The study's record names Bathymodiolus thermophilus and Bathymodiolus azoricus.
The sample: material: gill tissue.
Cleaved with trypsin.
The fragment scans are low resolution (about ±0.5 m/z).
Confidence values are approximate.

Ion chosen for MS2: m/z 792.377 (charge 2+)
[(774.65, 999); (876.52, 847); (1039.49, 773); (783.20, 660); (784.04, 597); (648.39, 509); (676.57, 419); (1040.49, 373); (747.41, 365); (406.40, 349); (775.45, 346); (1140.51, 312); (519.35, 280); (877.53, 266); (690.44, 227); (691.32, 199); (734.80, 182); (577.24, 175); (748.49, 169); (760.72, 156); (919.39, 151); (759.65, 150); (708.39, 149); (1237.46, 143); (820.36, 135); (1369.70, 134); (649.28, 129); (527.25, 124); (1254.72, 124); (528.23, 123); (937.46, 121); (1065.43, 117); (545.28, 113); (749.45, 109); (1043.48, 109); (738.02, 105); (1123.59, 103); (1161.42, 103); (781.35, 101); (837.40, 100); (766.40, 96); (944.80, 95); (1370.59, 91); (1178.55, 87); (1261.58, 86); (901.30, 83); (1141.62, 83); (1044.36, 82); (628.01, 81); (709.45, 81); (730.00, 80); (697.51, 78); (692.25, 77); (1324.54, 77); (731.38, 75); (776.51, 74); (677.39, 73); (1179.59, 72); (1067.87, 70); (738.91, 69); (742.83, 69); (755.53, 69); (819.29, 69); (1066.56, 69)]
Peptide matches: {"VDDNTYEVEITASK": "99%"}
Explained intensity: 59% | Cleavages seen: 10 of 13 | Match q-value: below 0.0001 | Observed mass: 1582.739 Da
Assigned peaks:
406.40	y4
519.35	y5
648.39	y6
747.41	y7
876.52	y8
1039.49	y9
1140.51	y10
1254.72	y11
628.01	y11 2+
1369.70	y12
742.83	y13 2+
545.28	b5
708.39	b6
837.40	b7
1065.43	b9
1178.55	b10
1123.59	y10-NH3
527.25	b5-H2O
690.44	b6-H2O
819.29	b7-H2O
820.36	b7-NH3
919.39	b8-NH3
1161.42	b10-NH3
1261.58	b11-H2O
783.20	parent-H2O 2+
649.28	y6 isotope
709.45	b6 isotope
748.49	y7 isotope
877.53	y8 isotope
1040.49	y9 isotope
1066.56	b9 isotope
1141.62	y10 isotope
1179.59	b10 isotope
1370.59	y12 isotope